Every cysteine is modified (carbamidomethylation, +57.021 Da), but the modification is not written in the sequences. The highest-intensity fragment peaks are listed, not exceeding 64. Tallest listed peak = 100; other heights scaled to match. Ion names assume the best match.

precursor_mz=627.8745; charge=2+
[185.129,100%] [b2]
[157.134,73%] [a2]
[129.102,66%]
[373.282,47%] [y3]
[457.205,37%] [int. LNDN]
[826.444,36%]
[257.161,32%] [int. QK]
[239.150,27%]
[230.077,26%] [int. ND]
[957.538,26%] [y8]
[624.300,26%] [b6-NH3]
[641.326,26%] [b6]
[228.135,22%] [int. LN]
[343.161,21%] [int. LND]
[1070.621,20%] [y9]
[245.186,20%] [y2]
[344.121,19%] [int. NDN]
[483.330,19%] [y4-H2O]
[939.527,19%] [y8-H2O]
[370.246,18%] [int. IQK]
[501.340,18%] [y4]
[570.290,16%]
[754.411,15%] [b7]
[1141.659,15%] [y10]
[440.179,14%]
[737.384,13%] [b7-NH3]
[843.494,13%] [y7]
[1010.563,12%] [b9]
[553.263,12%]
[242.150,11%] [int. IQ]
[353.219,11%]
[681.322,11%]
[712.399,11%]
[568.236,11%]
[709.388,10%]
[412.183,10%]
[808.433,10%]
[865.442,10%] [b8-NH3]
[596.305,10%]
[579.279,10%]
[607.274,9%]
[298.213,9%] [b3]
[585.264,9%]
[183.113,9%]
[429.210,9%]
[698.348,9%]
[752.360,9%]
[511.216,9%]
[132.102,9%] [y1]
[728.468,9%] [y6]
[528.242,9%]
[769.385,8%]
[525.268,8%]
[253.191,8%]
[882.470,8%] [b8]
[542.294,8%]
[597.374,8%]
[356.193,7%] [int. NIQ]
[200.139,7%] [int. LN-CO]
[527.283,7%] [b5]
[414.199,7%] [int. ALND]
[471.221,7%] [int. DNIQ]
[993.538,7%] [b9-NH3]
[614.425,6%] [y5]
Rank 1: LALNDNIQKLL, probability 99%
Molecular formula: C56H99N15O17
Calculated mass: 1253.7343 Da
Matched intensity: 66%
Bonds covered: 10 of 10
Species: Caenorhabditis elegans
Neutral mass: 1253.734 Da

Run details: Organism(s): Caenorhabditis elegans. Sample details: strain: syp-4::ha(ie29); gfp::cosa-1(meIs8); genotype: HA-tagged SYP-4, GFP-tagged COSA-1; material: meiotic nuclei from germline; time: young adult (48 hours after L1); medium: peptone-enriched nematode growth medium with E. coli OP50; treatment: bait: anti-HA antibody (SYP-4::HA); extract: anti-HA immunoprecipitation, in-gel digestion. Digestion enzyme: chymotrypsin.